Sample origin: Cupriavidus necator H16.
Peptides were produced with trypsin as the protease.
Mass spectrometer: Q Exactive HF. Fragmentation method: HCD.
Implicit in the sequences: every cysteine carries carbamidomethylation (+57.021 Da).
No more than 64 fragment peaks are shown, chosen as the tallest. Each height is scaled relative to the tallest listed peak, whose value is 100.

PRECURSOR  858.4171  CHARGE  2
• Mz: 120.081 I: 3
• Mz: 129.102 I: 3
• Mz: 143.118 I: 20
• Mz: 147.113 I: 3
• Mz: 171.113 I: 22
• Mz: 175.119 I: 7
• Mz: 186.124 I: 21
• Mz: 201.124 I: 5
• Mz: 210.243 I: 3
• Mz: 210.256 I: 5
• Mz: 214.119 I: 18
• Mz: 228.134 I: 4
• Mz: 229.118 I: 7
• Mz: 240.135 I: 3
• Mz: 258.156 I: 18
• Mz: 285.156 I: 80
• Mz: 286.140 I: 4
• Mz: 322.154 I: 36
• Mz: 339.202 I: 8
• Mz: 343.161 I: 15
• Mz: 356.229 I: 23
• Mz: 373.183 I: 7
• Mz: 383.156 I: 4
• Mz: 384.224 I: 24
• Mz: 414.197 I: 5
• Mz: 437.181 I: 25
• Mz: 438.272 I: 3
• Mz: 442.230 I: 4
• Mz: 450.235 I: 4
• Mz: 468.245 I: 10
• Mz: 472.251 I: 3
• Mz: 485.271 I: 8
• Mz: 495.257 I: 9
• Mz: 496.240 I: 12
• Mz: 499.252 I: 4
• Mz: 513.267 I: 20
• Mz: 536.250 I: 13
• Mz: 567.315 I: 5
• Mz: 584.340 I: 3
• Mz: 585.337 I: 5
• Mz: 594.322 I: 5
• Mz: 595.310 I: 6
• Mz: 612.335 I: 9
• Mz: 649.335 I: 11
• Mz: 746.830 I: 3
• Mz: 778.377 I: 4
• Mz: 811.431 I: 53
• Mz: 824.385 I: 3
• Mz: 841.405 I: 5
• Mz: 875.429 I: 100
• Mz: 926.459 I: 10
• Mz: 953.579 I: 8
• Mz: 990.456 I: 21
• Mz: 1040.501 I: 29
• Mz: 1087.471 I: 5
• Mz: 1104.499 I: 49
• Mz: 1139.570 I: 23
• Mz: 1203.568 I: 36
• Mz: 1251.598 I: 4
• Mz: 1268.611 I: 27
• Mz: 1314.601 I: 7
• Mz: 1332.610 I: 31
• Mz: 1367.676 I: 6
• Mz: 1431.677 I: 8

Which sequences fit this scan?
GLNVEVNDPELVDM[Oxidation]R [firm]

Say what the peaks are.
175.119 y1
322.154 y2
437.181 y3
536.250 y4
649.335 y5
778.377 y6
875.429 y7
990.456 y8
1104.499 y9
1203.568 y10
1332.610 y11
1431.677 y12
171.113 b2
285.156 b3
384.224 b4
513.267 b5
612.335 b6
841.405 b8
258.156 y2-64
373.183 y3-64
472.251 y4-64
585.337 y5-64
811.431 y7-64
926.459 y8-64
1040.501 y9-64
1087.471 y9-17
1139.570 y10-64
1268.611 y11-64
1314.601 y11-18
1367.676 y12-64
495.257 b5-18
496.240 b5-17
594.322 b6-18
595.310 b6-17
824.385 b8-17
143.118 a2
356.229 a4
485.271 a5
584.340 a6
186.124 int NV-28
201.124 int VE-28
214.119 int NV
228.134 int LN
229.118 int VE
343.161 int NVE
442.230 int NVEV